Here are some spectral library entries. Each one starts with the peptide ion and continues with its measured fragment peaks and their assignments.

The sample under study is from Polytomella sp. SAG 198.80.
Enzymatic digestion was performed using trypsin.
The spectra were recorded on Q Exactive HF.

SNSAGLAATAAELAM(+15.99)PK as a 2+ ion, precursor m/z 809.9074
159.112 8
202.081 6 b2
244.165 9 y2
271.103 8 b3-H2O
297.135 6
304.127 5
315.165 8 internal-AATA
390.233 16
391.194 7 y3
399.158 7 b5-H2O
403.196 11
462.234 9 y4
485.238 7
512.241 8 b6-H2O
539.277 8
557.293 9
575.318 7 y5
583.282 8 b7-H2O
628.326 8
652.310 6
685.345 9
704.355 9 y6
707.317 20
711.394 11 y7-CH4SO
716.324 12
740.713 5
756.370 8
775.399 23 y7
782.433 13 y8-CH4SO
812.357 5
834.340 7
846.424 17 y8
883.485 36 y9-CH4SO
914.367 5
919.404 5
933.410 14
947.482 43 y9
954.522 54 y10-CH4SO
1007.473 6
1018.519 52 y10
1025.560 75 y11-CH4SO
1042.418 9
1046.483 24
1058.425 6
1085.487 9
1089.553 60 y11
1104.452 7
1117.525 21
1129.493 14
1138.643 9 y12-CH4SO
1156.529 11
1175.518 28
1195.646 26
1211.505 11
1228.522 68
1232.554 73
1259.659 13 y13
1285.572 17
1303.588 100
1344.589 23
1372.569 42
1414.629 18
1431.639 18
1443.653 40
Estimated probability: 99%

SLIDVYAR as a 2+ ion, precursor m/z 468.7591
102.055 1
110.071 4
120.080 10
129.102 10
130.086 2
136.075 12 imm Y
147.109 7
157.133 3
158.091 2 y1-NH3
171.112 1
173.128 28 a2
175.118 13 y1
185.128 4
197.128 2
201.122 12 b2
210.772 2
215.139 2
217.133 1
227.101 2
229.120 2
243.132 2
244.164 2
246.154 6 y2
254.148 3
258.144 9
260.197 2
262.152 1
276.155 7
288.202 1
302.147 7
303.895 2
311.201 7
328.185 2 internal-IDV
330.164 2
339.408 2
349.183 5
361.239 3
377.194 3
389.238 2
392.190 4 y3-NH3
409.217 7 y3
424.225 2
438.153 4
476.270 17
493.260 3
506.237 9
508.289 65 y4
512.241 10
536.305 25
547.309 21
567.199 6
588.345 5
599.313 5
603.285 42
606.320 9
621.392 50
623.310 96 y5
649.388 40
705.391 5
720.453 24
736.394 100 y6
748.452 20
750.355 19
821.390 29
Estimated probability: 99%

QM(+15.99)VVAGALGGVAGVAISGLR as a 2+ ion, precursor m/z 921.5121
120.080 1
129.101 1
136.075 2
147.112 1
173.127 2 internal-IS-CO
175.118 2 y1
201.123 1 internal-IS
211.143 1
211.350 2
227.102 2
228.134 1 internal-VAG
259.072 1 b2-NH3
271.139 1
276.100 3 b2
311.171 1 b3-CH4SO
324.228 2
330.146 2
340.187 1
355.119 1
358.141 6 b3-NH3
373.135 2
375.168 3 b3
381.212 1
398.242 2
414.268 1
429.216 4
432.257 2 y4
457.211 6 b4-NH3
474.236 2 b4
528.248 3 b5-NH3
580.383 2
585.270 5 b6-NH3
618.327 4
690.372 3
772.468 6 y8
785.472 4
797.378 4
843.503 8 y9
872.510 5
880.513 6
895.434 6
899.415 4
925.399 8
931.400 5
955.431 5
985.594 6
999.597 9 y11
1056.610 52 y12
1084.661 11
1169.697 36 y13
1297.745 83 y15
1368.789 100 y16
1467.865 28 y17
Estimated probability: 99%